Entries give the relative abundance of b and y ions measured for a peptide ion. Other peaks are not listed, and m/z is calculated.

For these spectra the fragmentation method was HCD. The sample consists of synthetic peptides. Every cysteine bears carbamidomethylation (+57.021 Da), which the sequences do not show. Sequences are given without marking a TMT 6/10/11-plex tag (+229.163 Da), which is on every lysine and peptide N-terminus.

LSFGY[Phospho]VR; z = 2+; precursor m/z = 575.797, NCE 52
175.119 = 100% y1
274.187 = 13% y2
343.254 = 45% b1
430.286 = 56% b2
517.217 = 2% y3
574.238 = 6% y4
577.355 = 25% b3
634.376 = 32% b4
721.307 = 4% y5
808.339 = 3% y6
877.406 = 1% b5

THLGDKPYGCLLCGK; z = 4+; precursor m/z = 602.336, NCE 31
291.184 = 1% b3^2
297.168 = 18% y3^2
319.695 = 1% b4^2
331.218 = 1% b1
353.710 = 5% y4^2
370.894 = 7% b6^3
376.276 = 8% y1
377.208 = 4% b5^2
403.245 = 2% b7^3
433.297 = 48% y2
457.599 = 6% b8^3
468.277 = 6% b2
476.606 = 9% b9^3
529.950 = 57% b10^3
555.837 = 28% b6^2
567.645 = 32% b11^3
581.361 = 3% b3
593.328 = 100% y3
605.339 = 6% b12^3
648.836 = 1% y9^2
685.895 = 4% b8^2
706.412 = 23% y4
714.406 = 7% b9^2
753.409 = 5% b5
794.421 = 35% b10^2
819.496 = 3% y5
850.963 = 38% b11^2
907.505 = 18% b12^2
913.489 = 1% y12^2
1036.548 = 1% y7

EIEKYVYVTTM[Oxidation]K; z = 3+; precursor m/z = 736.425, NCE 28
359.213 = 9% b1
376.276 = 19% y1
472.297 = 3% b2
479.802 = 12% b4^2
523.311 = 9% y2
561.334 = 29% b5^2
601.339 = 3% b3
610.868 = 100% b6^2
624.359 = 12% y3
692.400 = 84% b7^2
725.406 = 29% y4
741.934 = 84% b8^2
792.458 = 34% b9^2
803.968 = 7% y9^2
824.475 = 14% y5
842.982 = 12% b10^2
868.489 = 5% y10^2
916.499 = 3% b11^2
925.031 = 7% y11^2
987.538 = 14% y6

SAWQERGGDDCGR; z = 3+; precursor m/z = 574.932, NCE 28
175.119 = 12% y1
232.140 = 2% y2
317.202 = 4% b1
368.638 = 1% y7^2
388.239 = 10% b2
392.171 = 100% y3
446.688 = 20% y8^2
494.264 = 16% b6^2
507.198 = 33% y4
511.209 = 2% y9^2
522.775 = 2% b7^2
608.799 = 61% b9^2
666.312 = 94% b10^2
679.246 = 3% y6
702.377 = 6% b4
703.797 = 2% y12^2
736.268 = 14% y7
746.328 = 5% b11^2
774.839 = 6% b12^2
831.420 = 5% b5